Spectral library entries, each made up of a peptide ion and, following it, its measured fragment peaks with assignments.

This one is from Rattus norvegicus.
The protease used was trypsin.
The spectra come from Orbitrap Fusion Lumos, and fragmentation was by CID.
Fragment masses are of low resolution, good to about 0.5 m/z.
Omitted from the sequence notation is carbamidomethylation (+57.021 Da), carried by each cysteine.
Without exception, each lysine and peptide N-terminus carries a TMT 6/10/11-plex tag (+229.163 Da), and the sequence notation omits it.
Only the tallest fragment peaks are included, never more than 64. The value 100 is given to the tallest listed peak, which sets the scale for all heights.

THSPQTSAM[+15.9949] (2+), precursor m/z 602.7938
237.12: 3 "y(2)", 324.08: 2 "y(3)", 390.72: 4, 425.10: 5 "y(4)", 432.23: 7
441.24: 7, 466.77: 11, 468.23: 7 "b(2)", 475.72: 14 "b(7)-H2O++", 484.84: 4
488.77: 4, 502.30: 8, 506.39: 3, 511.23: 64 "b(8)-H2O++", 512.27: 3
520.30: 15 "b(8)++", 523.60: 3, 524.63: 2, 532.39: 4, 536.67: 2
537.39: 16 "b(3)-H2O", 543.40: 7, 545.70: 6, 548.72: 3, 550.22: 2
553.24: 4 "y(5)", 554.30: 2 "y(5) M+1", 555.27: 19 "b(3)", 556.27: 3 "b(3) M+1", 561.79: 6
562.66: 2, 563.99: 7, 567.28: 2, 570.04: 100, 570.88: 47
571.85: 3, 572.98: 4, 575.87: 3, 580.66: 3, 581.66: 3
584.84: 24, 586.06: 3, 587.76: 2, 588.93: 3, 590.78: 3
592.67: 2, 593.27: 3, 593.90: 66 "precursor-H2O++", 596.61: 5, 620.75: 3
650.28: 11 "y(6)", 673.26: 3, 737.23: 5 "y(7)", 780.37: 12 "b(5)", 863.41: 3 "b(6)-H2O"
874.19: 2, 881.46: 10 "b(6)", 950.50: 4 "b(7)-H2O", 968.55: 6 "b(7)", 1021.52: 3 "b(8)-H2O"
1030.54: 2, 1039.53: 9 "b(8)", 1046.50: 4, 1047.44: 2
How sure: 0.99

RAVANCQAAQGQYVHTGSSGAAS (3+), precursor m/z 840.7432
459.71: 2, 469.91: 3, 501.28: 3, 515.27: 6, 551.08: 7
586.40: 6, 628.87: 3, 637.05: 5, 650.47: 18 "b(10)++", 651.57: 3
662.50: 4, 669.49: 3, 678.91: 6 "b(11)++", 680.77: 3, 681.62: 4
704.53: 4, 710.65: 6, 727.13: 2, 727.89: 3, 733.56: 8
742.95: 14 "b(12)++", 752.64: 14, 758.65: 20 "b(20)+++", 766.72: 4, 773.00: 12
774.23: 7, 775.14: 4, 776.43: 21, 782.24: 85 "b(21)+++", 784.19: 3
787.96: 2, 796.68: 4, 799.97: 25, 800.66: 4, 805.90: 100 "b(22)+++"
807.08: 7, 808.93: 3, 813.29: 3, 816.47: 6, 820.09: 2
822.88: 13, 823.83: 2, 824.59: 18 "b(13)++", 829.21: 12, 832.26: 2
834.58: 2, 874.13: 27 "b(14)++", 929.05: 3, 933.90: 3, 942.65: 13 "b(15)++"
943.45: 2, 971.19: 4, 993.28: 7, 1029.83: 3, 1065.56: 2
1099.68: 6, 1100.45: 4, 1137.29: 7 "b(20)++", 1158.89: 2, 1172.83: 18 "b(21)++"
1208.60: 3, 1221.57: 6 "y(13)", 1222.53: 3 "y(13) M+1", 1332.50: 3
How sure: 0.99